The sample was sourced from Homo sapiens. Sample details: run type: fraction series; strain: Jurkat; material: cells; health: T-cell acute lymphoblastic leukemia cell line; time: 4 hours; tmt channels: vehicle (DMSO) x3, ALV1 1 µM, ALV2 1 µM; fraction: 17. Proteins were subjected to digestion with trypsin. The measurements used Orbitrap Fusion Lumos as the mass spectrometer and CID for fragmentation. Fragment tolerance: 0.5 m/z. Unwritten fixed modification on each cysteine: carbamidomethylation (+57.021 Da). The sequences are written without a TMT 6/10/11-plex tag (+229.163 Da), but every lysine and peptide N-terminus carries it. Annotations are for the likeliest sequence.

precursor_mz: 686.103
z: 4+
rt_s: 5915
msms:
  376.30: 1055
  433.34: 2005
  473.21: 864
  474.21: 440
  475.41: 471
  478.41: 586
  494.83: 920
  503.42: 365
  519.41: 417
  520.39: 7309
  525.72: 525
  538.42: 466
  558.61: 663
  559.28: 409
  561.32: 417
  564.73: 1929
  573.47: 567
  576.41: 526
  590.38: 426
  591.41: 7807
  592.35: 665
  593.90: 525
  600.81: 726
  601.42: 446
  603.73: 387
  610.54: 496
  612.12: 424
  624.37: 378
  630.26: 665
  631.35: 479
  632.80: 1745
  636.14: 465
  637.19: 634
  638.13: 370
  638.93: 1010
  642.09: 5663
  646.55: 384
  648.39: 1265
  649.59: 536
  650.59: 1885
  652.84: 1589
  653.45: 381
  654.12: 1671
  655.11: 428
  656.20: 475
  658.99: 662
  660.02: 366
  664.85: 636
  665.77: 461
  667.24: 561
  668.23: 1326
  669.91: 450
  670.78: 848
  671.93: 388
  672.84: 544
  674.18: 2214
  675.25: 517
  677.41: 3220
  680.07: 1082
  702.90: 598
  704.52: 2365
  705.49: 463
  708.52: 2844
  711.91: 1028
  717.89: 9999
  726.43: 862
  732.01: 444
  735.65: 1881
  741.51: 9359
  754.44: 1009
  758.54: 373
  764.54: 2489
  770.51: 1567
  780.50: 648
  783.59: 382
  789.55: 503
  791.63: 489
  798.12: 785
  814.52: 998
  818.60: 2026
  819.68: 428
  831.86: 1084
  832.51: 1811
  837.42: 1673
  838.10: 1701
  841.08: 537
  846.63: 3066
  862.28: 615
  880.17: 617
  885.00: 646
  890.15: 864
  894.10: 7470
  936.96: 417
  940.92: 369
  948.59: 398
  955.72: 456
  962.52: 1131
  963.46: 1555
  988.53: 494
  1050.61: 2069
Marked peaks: y1 376.30 | y2 433.34 | y3 520.39 | y4 591.41 | y5 704.52 | y6 818.60 | y12++ 754.44 | y14++ 846.63 | y15++ 890.15 | b3 561.32 | b4 648.39 | b6 832.51 | b7 963.46 | b8 1050.61 | b14++ 837.42 | b15++ 894.10 | b16++ 962.52 | b16+++ 642.09 | b18+++ 717.89 | b19+++ 741.51 | b6-H2O 814.52 | y4 isotope 592.35 | y5 isotope 705.49 | y6 isotope 819.68
Match: PFSSPSMSPSHGMNIHNLASGK
Posterior probability: 99%
Monoisotopic mass: 2740.3831 Da; Matched intensity: 54%; Bond coverage: 14 of 21; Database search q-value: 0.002; Protein match: Ran-binding protein 9 (RANBP9, Q96S59); Precursor neutral mass: 2740.383 Da; Residues whose order the peaks leave open: P1-S3, P5-S6, P9-S10, H11-N14